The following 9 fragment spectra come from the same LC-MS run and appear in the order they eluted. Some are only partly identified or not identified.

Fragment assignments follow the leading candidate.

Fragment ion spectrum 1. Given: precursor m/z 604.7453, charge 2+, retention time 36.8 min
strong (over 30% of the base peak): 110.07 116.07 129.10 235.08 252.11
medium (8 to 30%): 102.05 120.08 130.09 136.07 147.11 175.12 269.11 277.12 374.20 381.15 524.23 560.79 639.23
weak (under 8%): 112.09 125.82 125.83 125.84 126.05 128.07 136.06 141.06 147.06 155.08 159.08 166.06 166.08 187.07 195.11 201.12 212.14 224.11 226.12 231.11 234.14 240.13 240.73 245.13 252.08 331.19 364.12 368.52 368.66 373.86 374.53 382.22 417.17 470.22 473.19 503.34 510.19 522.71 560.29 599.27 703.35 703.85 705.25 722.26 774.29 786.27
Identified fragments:
166.08 → y1
252.11 → b2
381.15 → b3
510.19 → b4
639.23 → b5
786.27 → b6
277.12 → y2-H2O
235.08 → b2-NH3
364.12 → b3-NH3
224.11 → a2
102.05 → immonium E
110.07 → immonium H
120.08 → immonium F
First choice: NHEEEM[Oxidation]KEF, very high
Formula: C50H73N13O20S
Backbone bonds with an ion: 6 of 8

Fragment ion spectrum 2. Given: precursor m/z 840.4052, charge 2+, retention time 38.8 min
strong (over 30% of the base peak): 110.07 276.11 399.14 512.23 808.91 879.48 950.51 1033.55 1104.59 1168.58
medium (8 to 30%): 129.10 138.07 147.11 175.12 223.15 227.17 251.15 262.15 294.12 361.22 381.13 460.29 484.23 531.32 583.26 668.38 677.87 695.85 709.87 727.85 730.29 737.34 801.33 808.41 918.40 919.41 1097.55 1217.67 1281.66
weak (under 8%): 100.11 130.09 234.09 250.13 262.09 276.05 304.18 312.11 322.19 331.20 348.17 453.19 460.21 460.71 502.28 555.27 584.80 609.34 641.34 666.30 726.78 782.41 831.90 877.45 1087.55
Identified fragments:
175.12 → y1
262.15 → y2
361.22 → y3
460.29 → y4
531.32 → y5
668.38 → y6
782.41 → y7
879.48 → y8
950.51 → y9
1097.55 → y10
1168.58 → y11
584.80 → y11(2+)
1281.66 → y12
641.34 → y12(2+)
709.87 → y13(2+)
262.09 → b2
399.14 → b3
512.23 → b4
583.26 → b5
730.29 → b6
801.33 → b7
1033.55 → y10-CH4SO
1104.59 → y11-CH4SO
1217.67 → y12-CH4SO
609.34 → y12-CH4SO(2+)
677.87 → y13-CH4SO(2+)
381.13 → b3-H2O
666.30 → b6-CH4SO
737.34 → b7-CH4SO
234.09 → a2
484.23 → a4
555.27 → a5
808.41 → parent-CH4SO(2+)
831.90 → parent-NH3(2+)
223.15 → int(HL-CO)
251.15 → int(HL)
312.11 → int(C[Propionamide]H)
322.19 → int(HLA)
110.07 → immonium H
808.91 → parent-CH4SO(2+) isotope
First choice: SC[Propionamide]HLAM[Oxidation]APNHAVVSR, moderate

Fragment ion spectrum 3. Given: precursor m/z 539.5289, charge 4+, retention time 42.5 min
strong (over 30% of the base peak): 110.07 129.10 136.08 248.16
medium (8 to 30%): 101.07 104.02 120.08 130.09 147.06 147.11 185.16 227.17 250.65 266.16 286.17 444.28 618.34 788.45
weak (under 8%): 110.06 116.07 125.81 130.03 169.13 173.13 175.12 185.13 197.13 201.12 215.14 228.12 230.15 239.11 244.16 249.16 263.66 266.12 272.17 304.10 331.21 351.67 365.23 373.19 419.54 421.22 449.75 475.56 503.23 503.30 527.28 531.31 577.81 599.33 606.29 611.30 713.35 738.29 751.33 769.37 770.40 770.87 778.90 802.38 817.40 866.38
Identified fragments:
147.11 → y1
248.16 → y2
444.28 → y4
531.31 → y5
618.34 → y6
788.45 → y8
527.28 → y10(2+)
577.81 → y11(2+)
266.16 → b2
365.23 → b3
599.33 → b5
475.56 → b12(3+)
769.37 → b13(2+)
129.10 → y1-H2O
130.09 → y1-NH3
230.15 → y2-H2O
116.07 → y2-NH3(2+)
449.75 → y9-H2O(2+)
611.30 → b10-H2O(2+)
169.13 → int(PV-CO)
173.13 → int(VT-CO)
197.13 → int(PV)
201.12 → int(VT)
239.11 → int(TH)
266.12 → int(HQ)
304.10 → int(C[Propionamide]E)
101.07 → immonium Q
110.07 → immonium H
136.08 → immonium Y
First choice: HKVYAC[Propionamide]EVTHQGLSSPVTK, moderate

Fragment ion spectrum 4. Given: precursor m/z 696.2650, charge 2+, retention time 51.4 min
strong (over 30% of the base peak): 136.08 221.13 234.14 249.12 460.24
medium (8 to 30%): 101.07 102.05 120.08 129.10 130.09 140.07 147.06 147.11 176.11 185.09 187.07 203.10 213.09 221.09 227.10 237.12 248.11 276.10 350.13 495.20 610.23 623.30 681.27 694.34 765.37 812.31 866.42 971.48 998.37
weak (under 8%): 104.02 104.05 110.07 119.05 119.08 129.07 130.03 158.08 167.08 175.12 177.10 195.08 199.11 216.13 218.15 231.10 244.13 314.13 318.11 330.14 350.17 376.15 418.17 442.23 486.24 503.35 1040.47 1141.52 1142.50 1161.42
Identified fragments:
147.11 → y1
218.15 → y2
495.20 → y4
610.23 → y5
681.27 → y6
812.31 → y7
998.37 → y9
1161.42 → y10
231.10 → b2
129.10 → y1-H2O
130.09 → y1-NH3
213.09 → b2-H2O
376.15 → b3-H2O
102.05 → a1
203.10 → a2
318.11 → int(GEM)
350.13 → int(YGE)
104.05 → immonium M
136.08 → immonium Y
First choice: ETYGEMADCC[Propionamide]AK, moderate

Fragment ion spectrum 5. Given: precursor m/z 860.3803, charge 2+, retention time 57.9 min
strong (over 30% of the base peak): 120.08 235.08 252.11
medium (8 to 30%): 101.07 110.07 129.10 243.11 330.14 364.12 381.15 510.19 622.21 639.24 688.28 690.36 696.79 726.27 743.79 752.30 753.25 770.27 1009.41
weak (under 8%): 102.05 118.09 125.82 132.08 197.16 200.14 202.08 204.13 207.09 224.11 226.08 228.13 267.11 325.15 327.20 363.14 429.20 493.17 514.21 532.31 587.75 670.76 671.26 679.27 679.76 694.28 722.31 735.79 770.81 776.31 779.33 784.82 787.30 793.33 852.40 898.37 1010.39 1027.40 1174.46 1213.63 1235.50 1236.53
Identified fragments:
118.09 → y1
252.11 → b2
381.15 → b3
510.19 → b4
639.24 → b5
770.27 → b6
898.37 → b7
1027.40 → b8
514.21 → b8(2+)
1174.46 → b9
587.75 → b9(2+)
688.28 → b11(2+)
752.30 → b12(2+)
327.20 → y3-H2O
235.08 → b2-NH3
363.14 → b3-H2O
364.12 → b3-NH3
493.17 → b4-NH3
622.21 → b5-NH3
753.25 → b6-NH3
1009.41 → b8-H2O
1010.39 → b8-NH3
679.27 → b11-H2O(2+)
679.76 → b11-NH3(2+)
743.79 → b12-NH3(2+)
793.33 → b13-NH3(2+)
224.11 → a2
200.14 → int(QV-CO)
202.08 → int(SN)
228.13 → int(QV)
243.11 → int(NQ)
267.11 → int(HE)
330.14 → int(SNQ)
429.20 → int(SNQV)
101.07 → immonium Q
102.05 → immonium E
110.07 → immonium H
120.08 → immonium F
First choice: NHEEEMKEFSNQVV, very high
Formula: C72H110N20O27S
Backbone bonds with an ion: 11 of 13
Protein match: Keratin, type I cytoskeletal 13 (KRT13, P13646)
Organism: Homo sapiens

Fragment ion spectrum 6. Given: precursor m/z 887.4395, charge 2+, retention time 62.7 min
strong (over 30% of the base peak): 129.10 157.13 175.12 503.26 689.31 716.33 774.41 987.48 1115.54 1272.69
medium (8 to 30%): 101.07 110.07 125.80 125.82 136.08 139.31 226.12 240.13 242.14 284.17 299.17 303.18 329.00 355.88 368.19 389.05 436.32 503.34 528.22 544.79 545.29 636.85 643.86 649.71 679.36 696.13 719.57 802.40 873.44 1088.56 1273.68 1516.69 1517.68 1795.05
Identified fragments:
175.12 → y1
303.18 → y2
503.26 → y4
689.31 → y6
802.40 → y7
873.44 → y8
987.48 → y9
1115.54 → y10
1516.69 → y14
240.13 → b2-NH3
528.22 → b5-NH3
299.17 → int(ANL)
101.07 → immonium Q
1517.68 → y14 isotope
First choice: KQCANLQNAIADAEQR selected as M+1, very high
Formula: C71H121N25O26S
Backbone bonds with an ion: 9 of 15
Protein match: Keratin, type II cytoskeletal 5 (KRT5, P13647)
Organism: Homo sapiens

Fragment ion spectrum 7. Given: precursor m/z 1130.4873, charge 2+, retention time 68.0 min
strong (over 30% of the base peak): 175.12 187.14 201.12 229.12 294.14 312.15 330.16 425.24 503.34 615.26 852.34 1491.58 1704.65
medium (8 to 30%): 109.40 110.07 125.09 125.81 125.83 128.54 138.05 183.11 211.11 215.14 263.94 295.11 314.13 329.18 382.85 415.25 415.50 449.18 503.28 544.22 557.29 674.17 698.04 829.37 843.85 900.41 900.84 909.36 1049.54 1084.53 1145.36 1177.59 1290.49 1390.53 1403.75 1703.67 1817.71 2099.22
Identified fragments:
175.12 → y1
615.26 → y4
900.41 → y6
1390.53 → y11
1491.58 → y12
1703.67 → y14
852.34 → y14(2+)
1817.71 → y15
909.36 → y15(2+)
229.12 → b2
330.16 → b3
557.29 → b5
843.85 → y14-NH3(2+)
900.84 → y15-NH3(2+)
211.11 → b2-H2O
312.15 → b3-H2O
425.24 → b4-H2O
201.12 → a2
187.14 → int(TI-CO)
215.14 → int(TI)
314.13 → int(PDT)
329.18 → int(TIN)
110.07 → immonium H
First choice: EVTINPDTTCGNDWVC[Propionamide]EHR, very low

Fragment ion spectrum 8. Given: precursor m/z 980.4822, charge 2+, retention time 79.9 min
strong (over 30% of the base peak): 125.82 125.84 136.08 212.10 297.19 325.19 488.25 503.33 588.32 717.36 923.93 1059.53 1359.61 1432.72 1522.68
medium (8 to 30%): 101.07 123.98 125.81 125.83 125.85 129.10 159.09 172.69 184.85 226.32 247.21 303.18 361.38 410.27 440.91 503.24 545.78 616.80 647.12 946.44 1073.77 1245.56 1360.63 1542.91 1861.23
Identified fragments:
303.18 → y2
588.32 → y4
717.36 → y5
946.44 → y7
1059.53 → y8
1245.56 → y10
1359.61 → y11
1522.68 → y12
923.93 → y16(2+)
325.19 → b4
297.19 → a4
212.10 → int(PGG)
101.07 → immonium Q
136.08 → immonium Y
159.09 → immonium W
First choice: IPGGIYNADLNDEWVQR, very high
Formula: C87H130N24O28
Backbone bonds with an ion: 10 of 16
Protein match: Cystatin-SN (CST1, P01037)
Organism: Homo sapiens

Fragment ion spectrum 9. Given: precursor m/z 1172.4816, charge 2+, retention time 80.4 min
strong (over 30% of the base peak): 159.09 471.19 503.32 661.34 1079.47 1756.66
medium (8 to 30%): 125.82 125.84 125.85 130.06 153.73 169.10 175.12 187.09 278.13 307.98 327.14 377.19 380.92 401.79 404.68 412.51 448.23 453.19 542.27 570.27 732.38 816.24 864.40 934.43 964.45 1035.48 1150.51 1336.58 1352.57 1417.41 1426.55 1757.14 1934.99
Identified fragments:
175.12 → y1
448.23 → y3
661.34 → y5
732.38 → y6
934.43 → y8
1035.48 → y9
1150.51 → y10
1336.58 → y11
1756.66 → y15
471.19 → b5-H2O
570.27 → b6-H2O
159.09 → immonium W
First choice: GSWGTVCDDSWDTSDANVVC[Propionamide]R, very low

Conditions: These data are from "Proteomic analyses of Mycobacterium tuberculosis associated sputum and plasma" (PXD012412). The study's record names Mycobacterium tuberculosis and Homo sapiens. Proteins digested by filter-aided sample preparation (FASP) with trypsin; shotgun LC-MS/MS on an Ultimate 3000 nano-LC coupled to a Q Exactive mass spectrometer, data-dependent acquisition. Sample conditions: extract: FASP tryptic digest. Proteins were proteolysed with trypsin. Mass spectrometer: Q Exactive. Fragmentation method: HCD.